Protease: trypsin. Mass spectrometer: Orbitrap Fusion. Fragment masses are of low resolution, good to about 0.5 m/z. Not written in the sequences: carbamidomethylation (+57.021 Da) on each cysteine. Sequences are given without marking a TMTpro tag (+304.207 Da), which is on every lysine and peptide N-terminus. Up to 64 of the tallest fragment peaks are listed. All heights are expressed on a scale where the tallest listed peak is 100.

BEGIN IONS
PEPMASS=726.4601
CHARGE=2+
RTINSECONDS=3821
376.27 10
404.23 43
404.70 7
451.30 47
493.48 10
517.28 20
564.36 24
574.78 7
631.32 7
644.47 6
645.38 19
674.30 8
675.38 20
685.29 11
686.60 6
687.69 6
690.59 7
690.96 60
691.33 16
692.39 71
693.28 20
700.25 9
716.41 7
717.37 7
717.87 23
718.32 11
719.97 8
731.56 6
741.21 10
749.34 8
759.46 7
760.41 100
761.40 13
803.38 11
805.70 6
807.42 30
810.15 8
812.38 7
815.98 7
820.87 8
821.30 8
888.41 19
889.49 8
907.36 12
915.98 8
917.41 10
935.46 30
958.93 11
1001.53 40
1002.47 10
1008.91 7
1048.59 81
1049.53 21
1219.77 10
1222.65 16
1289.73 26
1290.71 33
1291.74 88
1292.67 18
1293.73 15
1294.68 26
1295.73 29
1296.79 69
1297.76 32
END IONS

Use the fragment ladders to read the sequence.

The precursor m/z of 726.4601 at charge 2+ translates to a neutral mass of 1450.906 Da.

y ladder, starting at 19.018 for water plus a proton, read from the C-terminus:
y1 451.30: +432.28 = K(+304.21)
y2 564.36: +113.06 = L/I
y3 692.39: +128.03 = Q
y4 807.42: +115.03 = D
y5 935.46: +128.04 = Q
y6 1048.59: +113.13 = L/I
Last y ion to whole peptide (MH+): 403.32 = V with the terminal +304.21

From the N-terminus, the b series, with one proton (1.007) as its origin:
b1 404.23: +403.22 = V with the terminal +304.21
b2 517.28: +113.05 = L/I
b3 645.38: +128.10 = Q
b4 760.41: +115.03 = D
b5 888.41: +128.00 = Q
b6 1001.53: +113.12 = L/I
Final b -> MH+ less water: 432.37 = K(+304.21)

Peptide matched to the spectrum: VLQDQLK, computed mass 1450.900 Da. The steps do not tell L from I, so the letters chosen there are not shown by the ladders.

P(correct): 99%
Peaks accounted for:
- a1, 376.27
- b1, 404.23
- y4^2, 404.70
- y1, 451.30
- b2, 517.28
- y2, 564.36
- b3, 645.38
- y3-H2O, 674.30
- y3-NH3, 675.38
- y3, 692.39
- y3+i, 693.28
- precursor-H2O^2, 717.37
- b4, 760.41
- b4+i, 761.40
- y4, 807.42
- b5, 888.41
- b5+i, 889.49
- y5, 935.46
- b6, 1001.53
- b6+i, 1002.47
- y6, 1048.59
- y6+i, 1049.53